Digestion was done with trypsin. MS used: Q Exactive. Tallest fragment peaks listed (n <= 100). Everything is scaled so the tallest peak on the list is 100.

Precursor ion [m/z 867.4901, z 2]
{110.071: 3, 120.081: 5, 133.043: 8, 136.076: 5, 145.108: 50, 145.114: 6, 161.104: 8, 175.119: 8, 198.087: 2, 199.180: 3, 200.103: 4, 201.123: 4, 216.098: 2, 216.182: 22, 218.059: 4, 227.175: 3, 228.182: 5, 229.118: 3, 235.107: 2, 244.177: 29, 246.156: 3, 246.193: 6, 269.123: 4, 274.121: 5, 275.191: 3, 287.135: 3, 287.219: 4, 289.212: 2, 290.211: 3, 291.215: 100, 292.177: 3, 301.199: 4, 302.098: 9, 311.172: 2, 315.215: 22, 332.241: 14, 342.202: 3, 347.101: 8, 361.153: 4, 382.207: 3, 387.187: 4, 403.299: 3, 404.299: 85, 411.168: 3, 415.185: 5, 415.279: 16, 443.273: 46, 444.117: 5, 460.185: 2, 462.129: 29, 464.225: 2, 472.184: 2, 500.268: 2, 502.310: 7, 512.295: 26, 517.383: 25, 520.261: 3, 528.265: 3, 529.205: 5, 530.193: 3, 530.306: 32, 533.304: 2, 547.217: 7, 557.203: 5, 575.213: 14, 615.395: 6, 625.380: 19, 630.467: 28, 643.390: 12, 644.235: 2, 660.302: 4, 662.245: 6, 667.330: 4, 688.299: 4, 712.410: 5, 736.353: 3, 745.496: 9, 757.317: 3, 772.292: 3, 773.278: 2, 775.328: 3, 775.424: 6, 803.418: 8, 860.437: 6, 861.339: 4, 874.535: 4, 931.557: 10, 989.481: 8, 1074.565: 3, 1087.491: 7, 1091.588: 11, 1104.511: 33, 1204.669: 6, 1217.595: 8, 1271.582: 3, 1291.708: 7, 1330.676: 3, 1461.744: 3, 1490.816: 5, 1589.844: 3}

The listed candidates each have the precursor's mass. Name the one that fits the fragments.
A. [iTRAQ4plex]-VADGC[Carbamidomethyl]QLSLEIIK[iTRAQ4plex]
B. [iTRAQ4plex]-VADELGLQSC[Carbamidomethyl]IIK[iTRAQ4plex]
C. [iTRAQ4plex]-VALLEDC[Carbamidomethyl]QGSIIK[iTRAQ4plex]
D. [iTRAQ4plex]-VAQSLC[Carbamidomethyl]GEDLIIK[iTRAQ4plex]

It is D, [iTRAQ4plex]-VAQSLC[Carbamidomethyl]GEDLIIK[iTRAQ4plex].

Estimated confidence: 99%
Peak assignments:
imm(C(cam))	133.043
cleaved tag	145.108
int(QS-H2O)	198.087
int(LI-CO)	199.180
int(AQ)	200.103
int(SL)	201.123
int(QS)	216.098
a1	216.182
int(C[Carbamidomethyl]G)	218.059
int(LI)	227.175
int(DL)	229.118
b1	244.177
int(AQS-H2O)	269.123
int(LC[Carbamidomethyl])	274.121
int(AQS)	287.135
a2	287.219
y1	291.215
int(GED)	302.098
b2	315.215
int(DLI)	342.202
int(C[Carbamidomethyl]GE)	347.101
int(SLC[Carbamidomethyl])	361.153
y2	404.299
int(GEDL)	415.185
a3	415.279
b3	443.273
int(LC[Carbamidomethyl]GE)	460.185
int(C[Carbamidomethyl]GED)	462.129
a4	502.310
b4-H2O	512.295
y3	517.383
b4	530.306
a5	615.395
b5-H2O	625.380
y4	630.467
b5	643.390
y5	745.496
a6	775.424
b6	803.418
b7	860.437
y6	874.535
y7	931.557
b8	989.481
y8-NH3	1074.565
b9-NH3	1087.491
y8	1091.588
b9	1104.511
y9	1204.669
b10	1217.595
y10	1291.708
b11	1330.676